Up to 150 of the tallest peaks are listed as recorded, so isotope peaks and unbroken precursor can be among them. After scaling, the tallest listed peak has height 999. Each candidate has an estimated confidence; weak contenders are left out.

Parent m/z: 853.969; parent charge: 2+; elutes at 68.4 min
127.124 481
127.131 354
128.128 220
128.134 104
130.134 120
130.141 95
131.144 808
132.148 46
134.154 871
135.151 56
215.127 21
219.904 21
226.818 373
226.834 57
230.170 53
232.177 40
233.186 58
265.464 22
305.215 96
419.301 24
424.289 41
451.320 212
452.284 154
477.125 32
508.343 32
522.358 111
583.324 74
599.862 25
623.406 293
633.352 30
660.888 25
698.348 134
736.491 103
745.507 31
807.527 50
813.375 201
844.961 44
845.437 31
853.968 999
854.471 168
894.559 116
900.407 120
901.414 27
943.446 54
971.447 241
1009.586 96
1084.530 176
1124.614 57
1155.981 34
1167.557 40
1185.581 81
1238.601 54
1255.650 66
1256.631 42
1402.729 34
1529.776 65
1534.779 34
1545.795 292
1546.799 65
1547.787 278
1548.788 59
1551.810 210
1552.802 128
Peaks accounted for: y1 = 451.32, y2 = 522.36, y3 = 623.41, y4 = 736.49, y5 = 807.53, y6 = 894.56, y7 = 1009.59, y8 = 1124.61, y9 = 1255.65, b1 = 452.28, b2 = 583.32, b3 = 698.35, b4 = 813.38, b5 = 900.41, b6 = 971.45, b7 = 1084.53, b8 = 1185.58, b9-H2O = 1238.60, a1 = 424.29, a6 = 943.45, parent-H2O++ = 844.96, parent++ = 853.97, intact tag = 305.22, reporter = 127.12, reporter = 127.13, reporter = 128.13, reporter = 128.13, reporter = 130.13, reporter = 130.14, reporter = 131.14, reporter = 132.15, reporter = 134.15, reporter = 135.15, parent++ isotope = 854.47, b5 isotope = 901.41
Assignment: (tmtpro)-FMDDSAITAK(tmtpro)
Confidence: very strong
Chemical formula: C63[13C]14H125N13[15N]4O23S
Explained intensity: 76%
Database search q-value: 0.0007
Precursor neutral mass: 1705.923 Da
Stretches of unproven order: none

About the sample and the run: Digested with trypsin. Data were collected on Orbitrap Fusion Lumos.